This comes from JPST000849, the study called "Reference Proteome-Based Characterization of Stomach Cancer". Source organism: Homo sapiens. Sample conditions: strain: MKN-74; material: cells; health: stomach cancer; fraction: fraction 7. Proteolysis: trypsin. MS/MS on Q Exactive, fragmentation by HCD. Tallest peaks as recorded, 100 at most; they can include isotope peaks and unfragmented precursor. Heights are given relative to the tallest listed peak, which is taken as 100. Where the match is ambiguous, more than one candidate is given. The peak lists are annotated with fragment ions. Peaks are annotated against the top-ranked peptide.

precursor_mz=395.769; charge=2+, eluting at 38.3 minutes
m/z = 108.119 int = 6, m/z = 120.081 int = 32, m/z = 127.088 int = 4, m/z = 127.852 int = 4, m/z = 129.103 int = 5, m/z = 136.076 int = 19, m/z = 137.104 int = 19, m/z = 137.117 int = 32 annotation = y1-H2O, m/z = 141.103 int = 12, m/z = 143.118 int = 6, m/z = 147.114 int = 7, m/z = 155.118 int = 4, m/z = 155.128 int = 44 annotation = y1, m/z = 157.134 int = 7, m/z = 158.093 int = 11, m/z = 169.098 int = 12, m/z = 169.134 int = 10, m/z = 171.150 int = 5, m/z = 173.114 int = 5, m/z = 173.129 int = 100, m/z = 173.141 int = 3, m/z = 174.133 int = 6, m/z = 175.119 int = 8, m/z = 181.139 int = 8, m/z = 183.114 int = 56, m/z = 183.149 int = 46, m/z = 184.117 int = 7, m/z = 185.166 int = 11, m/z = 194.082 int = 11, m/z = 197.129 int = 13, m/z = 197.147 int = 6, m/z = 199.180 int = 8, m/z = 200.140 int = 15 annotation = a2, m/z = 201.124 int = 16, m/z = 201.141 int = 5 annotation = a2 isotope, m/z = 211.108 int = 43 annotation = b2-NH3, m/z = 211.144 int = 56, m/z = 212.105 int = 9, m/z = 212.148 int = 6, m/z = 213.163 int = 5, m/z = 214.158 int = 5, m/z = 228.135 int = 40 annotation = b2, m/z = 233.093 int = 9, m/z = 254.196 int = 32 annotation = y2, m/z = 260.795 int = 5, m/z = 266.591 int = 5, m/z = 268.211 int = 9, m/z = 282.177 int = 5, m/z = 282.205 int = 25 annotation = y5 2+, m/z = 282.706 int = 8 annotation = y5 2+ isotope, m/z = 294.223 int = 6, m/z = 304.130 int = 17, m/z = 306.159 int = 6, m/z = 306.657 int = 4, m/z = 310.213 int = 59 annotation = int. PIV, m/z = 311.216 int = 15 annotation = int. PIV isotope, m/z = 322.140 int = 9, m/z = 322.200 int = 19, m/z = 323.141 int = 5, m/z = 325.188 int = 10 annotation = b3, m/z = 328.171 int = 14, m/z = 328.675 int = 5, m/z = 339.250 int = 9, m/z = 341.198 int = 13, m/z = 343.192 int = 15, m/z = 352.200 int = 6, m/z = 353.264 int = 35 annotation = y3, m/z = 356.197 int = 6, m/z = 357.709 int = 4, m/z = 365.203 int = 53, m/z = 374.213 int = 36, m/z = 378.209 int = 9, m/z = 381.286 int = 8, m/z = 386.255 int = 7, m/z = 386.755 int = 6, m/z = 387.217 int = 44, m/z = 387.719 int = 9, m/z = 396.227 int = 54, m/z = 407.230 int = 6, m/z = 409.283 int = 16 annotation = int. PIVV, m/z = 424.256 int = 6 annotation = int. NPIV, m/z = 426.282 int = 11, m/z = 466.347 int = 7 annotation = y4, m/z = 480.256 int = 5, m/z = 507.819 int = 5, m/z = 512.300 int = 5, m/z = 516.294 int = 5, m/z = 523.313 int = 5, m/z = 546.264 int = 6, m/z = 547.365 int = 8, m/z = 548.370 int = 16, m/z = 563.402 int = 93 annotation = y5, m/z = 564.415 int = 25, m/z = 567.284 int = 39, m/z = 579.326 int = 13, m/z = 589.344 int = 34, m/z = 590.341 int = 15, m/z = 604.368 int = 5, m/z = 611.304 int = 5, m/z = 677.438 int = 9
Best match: LNPIVVK(+8.01) (0.99)
Molecular formula: C31[13C]6H67N7[15N]2O9
Theoretical neutral mass: 789.5204 Da
Explained intensity: 30%
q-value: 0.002
Species: Homo sapiens